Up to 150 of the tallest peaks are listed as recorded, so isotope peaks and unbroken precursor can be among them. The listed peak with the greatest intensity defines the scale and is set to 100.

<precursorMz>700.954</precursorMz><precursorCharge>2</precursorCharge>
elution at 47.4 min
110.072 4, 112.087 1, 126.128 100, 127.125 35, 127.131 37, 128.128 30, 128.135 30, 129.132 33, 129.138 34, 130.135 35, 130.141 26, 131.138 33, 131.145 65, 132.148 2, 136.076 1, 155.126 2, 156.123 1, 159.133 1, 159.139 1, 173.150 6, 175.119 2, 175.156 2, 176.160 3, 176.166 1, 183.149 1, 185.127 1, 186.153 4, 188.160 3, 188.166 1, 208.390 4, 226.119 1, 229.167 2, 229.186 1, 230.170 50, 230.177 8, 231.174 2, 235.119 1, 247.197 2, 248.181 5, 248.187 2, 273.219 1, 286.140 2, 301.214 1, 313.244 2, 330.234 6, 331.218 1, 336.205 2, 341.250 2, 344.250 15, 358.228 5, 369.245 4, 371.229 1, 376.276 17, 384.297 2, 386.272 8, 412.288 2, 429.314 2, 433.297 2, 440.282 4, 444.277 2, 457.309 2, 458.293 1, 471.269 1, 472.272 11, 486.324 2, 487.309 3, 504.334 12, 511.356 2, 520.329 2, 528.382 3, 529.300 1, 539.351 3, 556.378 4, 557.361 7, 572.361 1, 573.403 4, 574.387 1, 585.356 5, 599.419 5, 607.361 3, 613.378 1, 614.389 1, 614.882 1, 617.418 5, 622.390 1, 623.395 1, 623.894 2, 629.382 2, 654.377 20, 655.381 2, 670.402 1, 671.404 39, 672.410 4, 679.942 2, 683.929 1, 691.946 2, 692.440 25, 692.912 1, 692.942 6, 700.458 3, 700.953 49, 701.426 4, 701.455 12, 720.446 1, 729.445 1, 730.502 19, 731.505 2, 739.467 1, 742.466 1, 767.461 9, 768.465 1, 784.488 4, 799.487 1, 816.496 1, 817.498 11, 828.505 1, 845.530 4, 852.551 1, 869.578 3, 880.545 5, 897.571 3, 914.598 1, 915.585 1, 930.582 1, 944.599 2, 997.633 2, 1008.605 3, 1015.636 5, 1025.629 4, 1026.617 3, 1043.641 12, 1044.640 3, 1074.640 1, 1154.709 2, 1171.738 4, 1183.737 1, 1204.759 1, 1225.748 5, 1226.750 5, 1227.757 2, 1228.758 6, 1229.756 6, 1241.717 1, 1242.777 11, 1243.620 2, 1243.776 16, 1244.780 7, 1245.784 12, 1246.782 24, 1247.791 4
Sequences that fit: {"(+229.16)-RAVDLIQK(+229.16)": "very high"}
Mods: a TMT 6/10/11-plex tag on the N-terminus and a TMT 6/10/11-plex tag on K8 | Theoretical neutral mass: 1399.8917 Da | Explained intensity: 71% | Backbone bonds with an ion: 7 of 7 | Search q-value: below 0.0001 | Protein: Flap endonuclease 1 (FEN1, P39748) | Protein positions: 245-252 | Taxon: Homo sapiens | Order not shown by the fragments: none
Peak labels: 126.128 reporter, 131.145 reporter, 230.170 whole tag, 700.953 p^2, 671.404 b(4), 127.131 reporter, 127.125 reporter, 130.135 reporter, 129.138 reporter, 129.132 reporter, 131.138 reporter, 128.135 reporter, 128.128 reporter, 130.141 reporter, 692.440 p-NH3^2, 654.377 b(4)-NH3, 730.502 y(4), 376.276 y(1), 701.455 p^2+i, 504.334 y(2), 767.461 b(5)-NH3, 386.272 b(1), 692.942 p-NH3^2+i, 1015.636 y(7), 617.418 y(3), 880.545 b(6)-NH3, 556.378 b(3), 784.488 b(5), 672.410 b(4)+i, 1025.629 b(7), 440.282 b(2)-NH3, 845.530 y(5), 487.309 y(2)-NH3, 539.351 b(3)-NH3, 897.571 b(6), 528.382 a(3), 869.578 a(6), 1008.605 b(7)-NH3, 997.633 y(7)-H2O, 457.309 b(2), 132.148 reporter+i, 731.505 y(4)+i, 336.205 b(4)^2, 486.324 y(2)-H2O, 944.599 y(6), 655.381 b(4)-NH3+i, 429.314 a(2), 691.946 p-H2O^2, 231.174 whole tag+i, 286.140 int(AVD), 828.505 y(5)-NH3, 112.087 immonium R-NH3, 768.465 b(5)-NH3+i
Probably mixed in: (+229.16)-QNLPLSSGK(+229.16), charge 2, m/z 701.43; its peaks: 433.297 y(2), 472.272 b(2), 520.329 y(3), 585.356 b(3), 607.361 y(4), 720.446 y(5), 817.498 y(6), 930.582 y(7)

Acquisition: Sample species: Homo sapiens. Experimental condition: run type: fraction series; material: cells; fraction: 6. Enzyme used for proteolysis: trypsin. Instrument: Q Exactive HF, HCD.